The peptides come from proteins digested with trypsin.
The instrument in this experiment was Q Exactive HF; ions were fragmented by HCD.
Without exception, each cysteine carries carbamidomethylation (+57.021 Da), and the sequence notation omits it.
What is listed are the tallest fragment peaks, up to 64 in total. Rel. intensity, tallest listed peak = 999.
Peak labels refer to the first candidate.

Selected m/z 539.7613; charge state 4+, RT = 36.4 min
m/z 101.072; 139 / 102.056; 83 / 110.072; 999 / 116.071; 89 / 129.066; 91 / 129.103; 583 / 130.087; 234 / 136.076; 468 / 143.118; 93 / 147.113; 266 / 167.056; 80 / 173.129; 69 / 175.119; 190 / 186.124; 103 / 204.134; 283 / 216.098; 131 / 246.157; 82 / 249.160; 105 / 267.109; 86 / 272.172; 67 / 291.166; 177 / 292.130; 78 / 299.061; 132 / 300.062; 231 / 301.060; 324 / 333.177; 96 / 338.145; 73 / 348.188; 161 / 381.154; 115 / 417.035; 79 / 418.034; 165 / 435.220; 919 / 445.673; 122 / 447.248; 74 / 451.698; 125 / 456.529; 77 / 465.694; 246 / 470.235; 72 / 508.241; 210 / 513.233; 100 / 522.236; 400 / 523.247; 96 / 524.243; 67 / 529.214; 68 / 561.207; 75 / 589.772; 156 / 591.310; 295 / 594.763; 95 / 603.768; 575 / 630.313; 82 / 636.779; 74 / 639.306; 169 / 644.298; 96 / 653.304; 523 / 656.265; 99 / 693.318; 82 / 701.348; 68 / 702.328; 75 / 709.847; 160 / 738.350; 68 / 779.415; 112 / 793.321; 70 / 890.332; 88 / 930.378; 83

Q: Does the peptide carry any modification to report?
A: Yes, namely oxidation on M13.

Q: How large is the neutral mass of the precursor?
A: The value is 2155.016 Da, the product of (m/z − 1.00728) and 4.

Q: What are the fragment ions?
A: y1 +K = 147.113 | y2 +G = 204.134 | y3 +S = 291.166 | y4 +G = 348.188 | y5 +S = 435.220 | y7 +GV = 591.310 | y8 +M(ox) = 738.350 | b6 = 656.265 | b7 +H = 793.321 | b8 +H = 930.378 | b8(2+) = 465.694 | b9(2+) +I = 522.236 | b10(2+) +Y = 603.768 | b11(2+) +V = 653.304 | b12(2+) +L = 709.847 | y1-H2O = 129.103 | y1-NH3 = 130.087 | y2-H2O = 186.124 | b9-H2O(2+) = 513.233 | b10-H2O(2+) = 594.763 | b11-H2O(2+) = 644.298 | int(TN) = 216.098 | imm(H) = 110.072 | imm(Y) = 136.076

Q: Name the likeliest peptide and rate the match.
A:
* STTNHDHHIYVLM(ox)GVSGSGK, very strong

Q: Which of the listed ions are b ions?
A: b6, b7, b8, b9, b10, b11 and b12.